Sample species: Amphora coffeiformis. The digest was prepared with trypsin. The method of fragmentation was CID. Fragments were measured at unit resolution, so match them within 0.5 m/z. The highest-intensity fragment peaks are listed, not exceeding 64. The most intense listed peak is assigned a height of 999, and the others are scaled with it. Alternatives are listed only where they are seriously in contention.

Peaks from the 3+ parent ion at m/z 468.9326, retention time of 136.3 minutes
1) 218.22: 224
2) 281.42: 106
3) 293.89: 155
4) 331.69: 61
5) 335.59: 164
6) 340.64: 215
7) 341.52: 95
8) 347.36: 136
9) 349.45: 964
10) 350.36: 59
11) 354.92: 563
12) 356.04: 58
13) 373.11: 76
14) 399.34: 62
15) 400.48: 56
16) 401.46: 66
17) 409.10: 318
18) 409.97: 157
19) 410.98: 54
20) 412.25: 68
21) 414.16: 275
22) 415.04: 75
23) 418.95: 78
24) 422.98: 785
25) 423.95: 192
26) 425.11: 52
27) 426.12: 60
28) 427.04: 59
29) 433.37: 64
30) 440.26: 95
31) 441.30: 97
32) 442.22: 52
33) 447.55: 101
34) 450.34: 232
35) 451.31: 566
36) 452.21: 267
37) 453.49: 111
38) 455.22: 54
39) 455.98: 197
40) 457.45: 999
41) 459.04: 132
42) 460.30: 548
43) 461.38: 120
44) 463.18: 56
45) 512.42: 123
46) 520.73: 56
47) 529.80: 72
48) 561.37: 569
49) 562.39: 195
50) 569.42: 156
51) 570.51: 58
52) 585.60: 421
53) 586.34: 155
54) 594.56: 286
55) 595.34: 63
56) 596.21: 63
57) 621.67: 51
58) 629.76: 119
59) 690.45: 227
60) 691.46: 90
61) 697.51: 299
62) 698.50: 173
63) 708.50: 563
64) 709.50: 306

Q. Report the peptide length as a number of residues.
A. Length: 12 residues.

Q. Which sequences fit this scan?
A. LRELGQFTIEAK
How sure: very strong

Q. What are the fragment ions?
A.
ion	m/z
y2	218.22
y3	347.36
y4	460.30
y5	561.37
y5 2+	281.42
y6	708.50
y6 2+	354.92
y7 2+	418.95
y8 2+	447.55
b3	399.34
b4	512.42
b5	569.42
b6	697.51
b6 2+	349.45
b7 2+	422.98
b10 2+	594.56
b10-H2O 2+	585.60
y4 isotope	461.38
y5 isotope	562.39
b5 isotope	570.51
b6 isotope	698.50
y6 isotope	709.50

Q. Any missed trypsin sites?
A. missed=1; after R2.

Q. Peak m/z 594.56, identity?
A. m/z 594.56 represents b10 2+, namely the first 10 residues (LRELGQFTIE), charge 2+.

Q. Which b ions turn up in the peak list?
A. b3, b4, b5, b6, b7 and b10.